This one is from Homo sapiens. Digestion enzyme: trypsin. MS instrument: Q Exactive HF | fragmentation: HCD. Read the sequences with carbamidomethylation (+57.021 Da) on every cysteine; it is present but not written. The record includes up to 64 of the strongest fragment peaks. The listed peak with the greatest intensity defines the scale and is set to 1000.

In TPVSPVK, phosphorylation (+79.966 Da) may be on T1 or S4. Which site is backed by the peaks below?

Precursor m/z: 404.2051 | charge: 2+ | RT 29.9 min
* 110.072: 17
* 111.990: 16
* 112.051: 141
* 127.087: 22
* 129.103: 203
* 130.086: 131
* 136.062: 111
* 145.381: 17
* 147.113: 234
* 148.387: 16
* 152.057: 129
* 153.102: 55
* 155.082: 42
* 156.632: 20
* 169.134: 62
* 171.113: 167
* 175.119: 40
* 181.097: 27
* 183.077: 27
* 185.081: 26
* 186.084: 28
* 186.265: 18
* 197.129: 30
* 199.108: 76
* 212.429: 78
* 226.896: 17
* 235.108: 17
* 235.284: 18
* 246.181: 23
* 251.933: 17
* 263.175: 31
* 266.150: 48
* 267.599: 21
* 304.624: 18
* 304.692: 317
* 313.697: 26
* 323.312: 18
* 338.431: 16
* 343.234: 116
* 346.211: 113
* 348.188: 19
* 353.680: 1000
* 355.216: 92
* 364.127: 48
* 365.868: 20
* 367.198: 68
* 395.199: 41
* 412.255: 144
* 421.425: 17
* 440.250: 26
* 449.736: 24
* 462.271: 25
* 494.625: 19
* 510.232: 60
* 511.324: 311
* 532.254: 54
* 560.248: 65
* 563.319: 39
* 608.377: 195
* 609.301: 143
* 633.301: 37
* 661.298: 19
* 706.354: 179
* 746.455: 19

The answer is S4, corresponding to TPVS(+79.97)PVK. Supporting ion data: y6++ at 353.680, y5 at 609.301 and y6 at 706.354. Fit: S4, not T1.

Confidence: firm
Peak assignments: y1-H2O at 129.103 | y1-NH3 at 130.086 | y1 at 147.113 | internal-PV-CO at 169.134 | a2 at 171.113 | b2-H2O at 181.097 | internal-PV at 197.129 | b2 at 199.108 | y2 at 246.181 | y6-H3PO4++ at 304.692 | y3 at 343.234 | y6++ at 353.680 | precursor-H3PO4++ at 355.216 | internal-PVS(+79.97) at 364.127 | b4-H3PO4 at 367.198 | precursor-H2O++ at 395.199 | y4-H3PO4 at 412.255 | y4 at 510.232 | y5-H3PO4 at 511.324 | internal-PVS(+79.97)PV at 560.248 | b6-H3PO4 at 563.319 | y6-H3PO4 at 608.377 | y5 at 609.301 | a6 at 633.301 | b6 at 661.298 | y6 at 706.354